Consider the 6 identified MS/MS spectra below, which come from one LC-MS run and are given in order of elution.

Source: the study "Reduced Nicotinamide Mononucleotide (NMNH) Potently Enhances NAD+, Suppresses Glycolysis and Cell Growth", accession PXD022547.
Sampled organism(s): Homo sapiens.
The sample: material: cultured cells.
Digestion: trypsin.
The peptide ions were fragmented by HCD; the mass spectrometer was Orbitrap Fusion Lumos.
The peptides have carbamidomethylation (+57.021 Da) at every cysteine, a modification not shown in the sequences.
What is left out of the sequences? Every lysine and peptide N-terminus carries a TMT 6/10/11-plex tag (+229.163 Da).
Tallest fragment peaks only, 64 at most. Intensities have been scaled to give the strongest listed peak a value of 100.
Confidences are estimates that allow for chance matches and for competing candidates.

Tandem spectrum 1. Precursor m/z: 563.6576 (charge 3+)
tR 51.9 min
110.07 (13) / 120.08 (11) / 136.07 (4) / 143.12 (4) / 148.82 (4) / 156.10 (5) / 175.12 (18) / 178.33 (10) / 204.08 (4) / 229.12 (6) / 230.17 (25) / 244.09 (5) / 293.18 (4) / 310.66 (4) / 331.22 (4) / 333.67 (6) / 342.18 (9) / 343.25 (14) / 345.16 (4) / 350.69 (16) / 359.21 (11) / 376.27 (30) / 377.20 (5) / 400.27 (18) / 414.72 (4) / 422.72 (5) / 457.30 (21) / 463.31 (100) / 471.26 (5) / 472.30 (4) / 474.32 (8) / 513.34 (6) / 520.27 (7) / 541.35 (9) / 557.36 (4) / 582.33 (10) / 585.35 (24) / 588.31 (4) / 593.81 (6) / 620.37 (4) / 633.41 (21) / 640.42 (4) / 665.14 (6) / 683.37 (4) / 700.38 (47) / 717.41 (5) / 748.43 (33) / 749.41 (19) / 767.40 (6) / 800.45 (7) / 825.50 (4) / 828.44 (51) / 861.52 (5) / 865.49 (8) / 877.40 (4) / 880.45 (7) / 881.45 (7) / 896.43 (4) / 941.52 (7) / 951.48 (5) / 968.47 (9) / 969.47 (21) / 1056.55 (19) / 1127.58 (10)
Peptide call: LNQDQLDAVSK (prob. 0.99)
Monoisotopic mass: 1687.9510 Da
Source protein: Caprin-1 (CAPRIN1, Q14444)
Location: 88-98
Protein's organism: Homo sapiens
Order not fixed by the main ion series: none
Fragment matches: internal LD = 229.12; whole tag = 230.17; internal QD = 244.09; b1 = 343.25; y1 = 376.27; b2 = 457.30; y2 = 463.31; a3 = 557.36; b3 = 585.35; y4 = 633.41; b4 = 700.38; y5 = 748.43; a5 = 800.45; b5 = 828.44; y6 = 861.52; b6 = 941.52; b7 = 1056.55; b8 = 1127.58

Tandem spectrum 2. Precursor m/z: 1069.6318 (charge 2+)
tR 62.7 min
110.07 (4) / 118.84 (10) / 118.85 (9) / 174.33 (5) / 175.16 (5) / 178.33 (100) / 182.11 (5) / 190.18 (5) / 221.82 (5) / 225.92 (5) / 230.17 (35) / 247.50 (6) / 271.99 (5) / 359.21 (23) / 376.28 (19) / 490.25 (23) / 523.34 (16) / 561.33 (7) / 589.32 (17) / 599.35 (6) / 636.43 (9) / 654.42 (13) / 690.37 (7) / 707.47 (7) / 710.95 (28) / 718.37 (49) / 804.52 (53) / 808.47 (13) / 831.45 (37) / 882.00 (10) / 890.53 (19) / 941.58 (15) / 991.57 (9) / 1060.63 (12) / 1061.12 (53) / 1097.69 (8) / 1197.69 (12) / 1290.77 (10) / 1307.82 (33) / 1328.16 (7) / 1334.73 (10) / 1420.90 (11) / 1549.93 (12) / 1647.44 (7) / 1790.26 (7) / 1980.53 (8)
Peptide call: EMVELPLRHPALFK (prob. 0.99)
Monoisotopic mass: 2137.2487 Da
Source protein: Transitional endoplasmic reticulum ATPase (VCP, P55072)
Location: 218-231
Protein's organism: Homo sapiens
Order not fixed by the main ion series: P6-L7
Fragment matches: immonium H = 110.07; whole tag = 230.17; b1 = 359.21; y1 = 376.28; b2 = 490.25; y2 = 523.34; a3 = 561.33; b3 = 589.32; b8++ = 599.35; y3 = 636.43; y9++ = 654.42; a4 = 690.37; y4 = 707.47; y10++ = 710.95; b4 = 718.37; y5 = 804.52; b12++ = 808.47; b5 = 831.45; b13++ = 882.00; y13++ = 890.53; y6 = 941.58; p-H2O++ = 1060.63; p-NH3++ = 1061.12; y7 = 1097.69; b8 = 1197.69; y9 = 1307.82; b9 = 1334.73; y10 = 1420.90; y11 = 1549.93

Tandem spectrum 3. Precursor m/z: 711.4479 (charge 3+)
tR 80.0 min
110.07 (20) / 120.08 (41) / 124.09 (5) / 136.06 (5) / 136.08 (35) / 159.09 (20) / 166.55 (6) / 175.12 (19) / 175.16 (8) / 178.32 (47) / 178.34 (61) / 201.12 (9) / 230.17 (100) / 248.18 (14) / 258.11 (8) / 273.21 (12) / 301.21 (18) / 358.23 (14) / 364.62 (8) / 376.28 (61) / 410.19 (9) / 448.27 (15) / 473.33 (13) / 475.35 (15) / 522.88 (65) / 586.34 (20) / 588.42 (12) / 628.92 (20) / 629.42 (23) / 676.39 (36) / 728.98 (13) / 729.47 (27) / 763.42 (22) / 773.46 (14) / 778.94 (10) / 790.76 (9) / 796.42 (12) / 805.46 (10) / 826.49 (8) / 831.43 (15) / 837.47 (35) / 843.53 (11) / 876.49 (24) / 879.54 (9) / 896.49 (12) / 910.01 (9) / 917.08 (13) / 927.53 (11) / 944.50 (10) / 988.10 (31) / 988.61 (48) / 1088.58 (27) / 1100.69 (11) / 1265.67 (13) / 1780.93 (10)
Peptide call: AFLDSLPDVKIVK (prob. 0.99)
Monoisotopic mass: 2131.3225 Da
Source protein: UDP-N-acetylglucosamine--peptide N-acetylglucosaminyltransferase 110 kDa subunit (OGT, O15294)
Location: 743-755
Protein's organism: Homo sapiens
Order not fixed by the main ion series: L3-D4, P7-D8, V9-K10
Fragment matches: immonium F = 120.08; whole tag = 230.17; a1 = 273.21; b1 = 301.21; y1 = 376.28; b2 = 448.27; y2 = 475.35; y5++ = 522.88; y3 = 588.42; y7++ = 628.92; y7++ M+1 = 629.42; b4 = 676.39; y9++ = 728.98; b5 = 763.42; b6 = 876.49; b8 = 1088.58

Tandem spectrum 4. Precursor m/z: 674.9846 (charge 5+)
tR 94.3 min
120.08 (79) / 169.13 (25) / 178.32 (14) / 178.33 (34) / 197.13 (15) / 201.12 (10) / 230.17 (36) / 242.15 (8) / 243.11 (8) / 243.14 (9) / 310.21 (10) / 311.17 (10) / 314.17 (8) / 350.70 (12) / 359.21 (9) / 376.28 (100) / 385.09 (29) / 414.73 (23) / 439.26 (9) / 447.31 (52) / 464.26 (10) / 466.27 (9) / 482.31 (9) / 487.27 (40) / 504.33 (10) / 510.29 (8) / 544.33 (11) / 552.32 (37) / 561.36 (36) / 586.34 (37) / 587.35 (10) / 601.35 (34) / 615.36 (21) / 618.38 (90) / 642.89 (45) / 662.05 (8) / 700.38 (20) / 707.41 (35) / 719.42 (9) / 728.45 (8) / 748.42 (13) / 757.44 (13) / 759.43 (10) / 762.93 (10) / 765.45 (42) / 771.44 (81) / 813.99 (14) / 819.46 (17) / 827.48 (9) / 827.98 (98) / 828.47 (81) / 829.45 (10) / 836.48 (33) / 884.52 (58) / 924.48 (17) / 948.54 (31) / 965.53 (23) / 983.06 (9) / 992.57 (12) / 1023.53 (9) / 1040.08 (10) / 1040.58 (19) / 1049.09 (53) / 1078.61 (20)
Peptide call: GAEVNQVKEQLLQSNPVLEAFGNAK (prob. 0.99)
Monoisotopic mass: 3369.8865 Da
Source protein: Unconventional myosin-Ib (MYO1B, O43795)
Location: 132-156
Protein's organism: Homo sapiens
Order not fixed by the main ion series: G1-E3, Q6-K8, S14-N15, P16-V17
Fragment matches: immonium F = 120.08; internal PV-CO = 169.13; internal PV = 197.13; whole tag = 230.17; internal QL = 242.15; internal NQ = 243.11; internal LE = 243.14; internal PVL = 310.21; internal NPV = 311.17; internal LEA = 314.17; y1 = 376.28; internal PVLE = 439.26; y2 = 447.31; b3 = 487.27; internal PVLEA = 510.29; y3-NH3 = 544.33; y3 = 561.36; b4 = 586.34; y4-NH3 = 601.35; internal KEQ = 615.36; y4 = 618.38; b8++ = 642.89; b5 = 700.38; b9++ = 707.41; y5-NH3 = 748.42; b10-NH3++ = 762.93; y5 = 765.45; b10++ = 771.44; y6-NH3 = 819.46; b11++ = 827.98; y6 = 836.48; b12++ = 884.52; b13++ = 948.54; y7 = 965.53; b14-H2O++ = 983.06; b15-H2O++ = 1040.08; b15-NH3++ = 1040.58; b15++ = 1049.09; y8 = 1078.61

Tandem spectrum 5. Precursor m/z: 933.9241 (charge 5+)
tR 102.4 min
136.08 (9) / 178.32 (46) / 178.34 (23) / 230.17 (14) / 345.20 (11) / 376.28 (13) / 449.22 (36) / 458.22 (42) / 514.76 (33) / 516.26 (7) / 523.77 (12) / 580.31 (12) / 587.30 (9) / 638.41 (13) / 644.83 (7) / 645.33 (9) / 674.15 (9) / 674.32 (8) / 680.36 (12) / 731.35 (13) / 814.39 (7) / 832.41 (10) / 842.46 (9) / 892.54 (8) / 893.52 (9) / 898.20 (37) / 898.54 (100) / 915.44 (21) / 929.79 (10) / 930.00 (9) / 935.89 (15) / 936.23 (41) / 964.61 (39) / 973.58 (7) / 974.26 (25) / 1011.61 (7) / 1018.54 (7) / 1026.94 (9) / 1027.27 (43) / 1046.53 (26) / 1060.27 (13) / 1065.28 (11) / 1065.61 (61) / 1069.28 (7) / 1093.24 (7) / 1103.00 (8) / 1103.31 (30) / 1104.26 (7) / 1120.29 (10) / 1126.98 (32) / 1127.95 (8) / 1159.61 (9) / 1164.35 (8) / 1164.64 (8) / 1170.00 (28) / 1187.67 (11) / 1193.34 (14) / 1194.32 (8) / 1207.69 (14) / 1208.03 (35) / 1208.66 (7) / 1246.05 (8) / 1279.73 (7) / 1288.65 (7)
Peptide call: DGNASGTTLLEALDCILPPTRPTDKPLRLPLQDVYK (prob. 0.90)
Monoisotopic mass: 4664.5820 Da
Order not fixed by the main ion series: G2-N3, T8-L9, A12-L13, P18-D24, K25-D33, V34-Y35
Fragment matches: immonium Y = 136.08; whole tag = 230.17; b1 = 345.20; y1 = 376.28; b3 = 516.26; b4 = 587.30; y3 = 638.41; b5 = 674.32; b6 = 731.35; b7-H2O = 814.39; b7 = 832.41; y19+++ = 898.20; y19+++ M+1 = 898.54; b8-H2O = 915.44; y20+++ = 935.89; y20+++ M+1 = 936.23; y12++ = 964.61; y21+++ = 973.58; a9 = 1018.54; y22+++ = 1026.94; b9 = 1046.53; y23+++ = 1065.28; b10 = 1159.61; y8-NH3 = 1187.67; b11 = 1288.65

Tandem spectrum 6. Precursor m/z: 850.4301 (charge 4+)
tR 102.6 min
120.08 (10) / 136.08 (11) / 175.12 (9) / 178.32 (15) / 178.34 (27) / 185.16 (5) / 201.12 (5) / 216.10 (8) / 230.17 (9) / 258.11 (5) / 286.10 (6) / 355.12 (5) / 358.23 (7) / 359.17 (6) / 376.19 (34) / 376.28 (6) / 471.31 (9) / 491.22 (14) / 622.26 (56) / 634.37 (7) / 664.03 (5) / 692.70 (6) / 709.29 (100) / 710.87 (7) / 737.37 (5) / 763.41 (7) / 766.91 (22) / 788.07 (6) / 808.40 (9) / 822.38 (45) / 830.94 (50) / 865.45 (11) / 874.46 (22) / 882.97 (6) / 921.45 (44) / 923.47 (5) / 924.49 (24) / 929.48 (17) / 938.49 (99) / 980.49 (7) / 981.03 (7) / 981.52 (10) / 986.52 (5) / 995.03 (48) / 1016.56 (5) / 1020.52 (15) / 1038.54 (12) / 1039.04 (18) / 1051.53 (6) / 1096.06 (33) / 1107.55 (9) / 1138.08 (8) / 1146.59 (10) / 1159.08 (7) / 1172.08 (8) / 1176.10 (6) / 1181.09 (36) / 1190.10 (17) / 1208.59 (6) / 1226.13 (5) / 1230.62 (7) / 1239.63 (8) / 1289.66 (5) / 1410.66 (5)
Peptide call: QLYEEEIRELQSQISDTSVVLSMDNSR (prob. 0.99)
Monoisotopic mass: 3397.6874 Da
Source protein: Keratin, type II cytoskeletal 8 (KRT8, P05787)
Location: 226-252
Protein's organism: Homo sapiens
Order not fixed by the main ion series: E5-L10, N25-S26
Fragment matches: immonium Y = 136.08; y1 = 175.12; internal IS = 201.12; internal QS = 216.10; whole tag = 230.17; b1 = 358.23; y3-NH3 = 359.17; y3 = 376.19; b2 = 471.31; y4 = 491.22; y5 = 622.26; b3 = 634.37; y6 = 709.29; b4 = 763.41; b10++ = 766.91; y7 = 822.38; b11++ = 830.94; b12-H2O++ = 865.45; b12++ = 874.46; y8 = 921.45; b13-H2O++ = 929.48; b13++ = 938.49; b14-NH3++ = 986.52; b14++ = 995.03; y9 = 1020.52; b15++ = 1038.54; b15++ M+1 = 1039.04; b16++ = 1096.06; y10 = 1107.55; b17++ = 1146.59; b18-H2O++ = 1181.09; b18++ = 1190.10; y11 = 1208.59; b19-H2O++ = 1230.62; b19++ = 1239.63; y13 = 1410.66